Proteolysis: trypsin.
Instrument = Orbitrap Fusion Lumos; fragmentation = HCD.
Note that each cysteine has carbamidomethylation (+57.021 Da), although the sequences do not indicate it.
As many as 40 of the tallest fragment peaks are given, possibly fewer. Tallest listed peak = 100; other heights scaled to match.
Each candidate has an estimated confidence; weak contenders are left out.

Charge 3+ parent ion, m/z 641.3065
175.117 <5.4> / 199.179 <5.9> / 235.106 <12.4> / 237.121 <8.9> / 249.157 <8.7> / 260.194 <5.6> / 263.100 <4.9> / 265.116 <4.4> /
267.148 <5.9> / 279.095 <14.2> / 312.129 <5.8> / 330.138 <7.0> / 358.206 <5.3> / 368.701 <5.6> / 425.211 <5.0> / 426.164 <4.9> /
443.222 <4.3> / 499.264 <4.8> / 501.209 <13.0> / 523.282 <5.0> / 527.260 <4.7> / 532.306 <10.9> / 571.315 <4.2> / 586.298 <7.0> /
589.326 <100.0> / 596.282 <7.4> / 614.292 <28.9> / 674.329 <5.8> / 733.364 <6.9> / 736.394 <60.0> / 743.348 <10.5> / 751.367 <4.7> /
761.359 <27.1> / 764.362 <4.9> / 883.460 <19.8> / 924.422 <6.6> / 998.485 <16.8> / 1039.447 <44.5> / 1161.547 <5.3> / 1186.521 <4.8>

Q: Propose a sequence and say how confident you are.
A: SPVGCLFYDFFGGNTLK - 99%

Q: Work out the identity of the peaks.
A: int(DF-CO) (235.106) | y2 (260.194) | int(DF) (263.100) | int(YD) (279.095) | int(GGNT) (330.138) | y7 2+ (368.701) | int(FYD) (426.164) | b5 (501.209) | int(PVGCL) (527.260) | y5 (532.306) | y6-H2O (571.315) | a6 (586.298) | y6 (589.326) | b6-H2O (596.282) | b6 (614.292) | int(PVGCLF) (674.329) | a7 (733.364) | y7 (736.394) | b7-H2O (743.348) | b7 (761.359) | y8 (883.460) | b8 (924.422) | y9 (998.485) | b9 (1039.447) | y10 (1161.547) | b10 (1186.521)

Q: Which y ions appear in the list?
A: y2, y5, y6, y7, y8, y9 and y10.

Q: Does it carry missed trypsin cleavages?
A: The peptide contains none.

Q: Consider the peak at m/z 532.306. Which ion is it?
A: Assignment for m/z 532.306: y5, i.e. the last 5 residues (GNTLK), charge 1+.